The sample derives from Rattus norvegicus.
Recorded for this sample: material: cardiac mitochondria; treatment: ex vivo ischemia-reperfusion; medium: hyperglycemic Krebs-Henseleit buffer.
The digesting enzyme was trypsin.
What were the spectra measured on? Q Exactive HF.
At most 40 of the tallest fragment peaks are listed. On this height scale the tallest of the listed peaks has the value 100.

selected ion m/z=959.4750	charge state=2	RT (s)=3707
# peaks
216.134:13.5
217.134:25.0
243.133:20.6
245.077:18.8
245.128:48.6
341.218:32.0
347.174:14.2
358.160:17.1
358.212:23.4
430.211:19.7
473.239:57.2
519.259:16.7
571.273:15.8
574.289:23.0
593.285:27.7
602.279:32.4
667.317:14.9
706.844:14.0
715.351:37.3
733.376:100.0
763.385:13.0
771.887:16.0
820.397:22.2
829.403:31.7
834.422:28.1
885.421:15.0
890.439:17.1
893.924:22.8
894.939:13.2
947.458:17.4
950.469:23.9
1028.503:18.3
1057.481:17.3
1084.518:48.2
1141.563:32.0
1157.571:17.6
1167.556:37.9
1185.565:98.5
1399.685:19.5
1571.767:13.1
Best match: KSMTASGNLGHTPFLDEL - high, 98%
Elemental formula: C83H132N22O28S | Calculated mass: 1916.9302 Da | Explained intensity: 83% | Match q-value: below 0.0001 | From protein: Cytochrome b-c1 complex subunit 2, mitochondrial (Uqcrc2, P32551) | Protein positions: 435-452 | Taxon: Rattus norvegicus | Measured neutral mass: 1916.935 Da | Residues whose order the peaks leave open: K1-S2, T4-A5, S6-L9, P13-F14
Fragment ions:
b2 216.134
int PF-CO 217.134
y2-H2O 243.133
int DE 245.077
int PF 245.128
b3 347.174
y3-H2O 358.160
int PFL 358.212
b4-H2O 430.211
int PFLD 473.239
b5 519.259
b12^2 593.285
int PFLDE 602.279
b14^2 715.351
y6 733.376
b15^2 771.887
b16-H2O^2 820.397
b16^2 829.403
y7 834.422
b9 890.439
b17^2 893.924
b10 947.458
p-H2O^2 950.469
y9 1028.503
b11 1084.518
a12 1157.571
b12-H2O 1167.556
b12 1185.565
y13 1399.685
y15 1571.767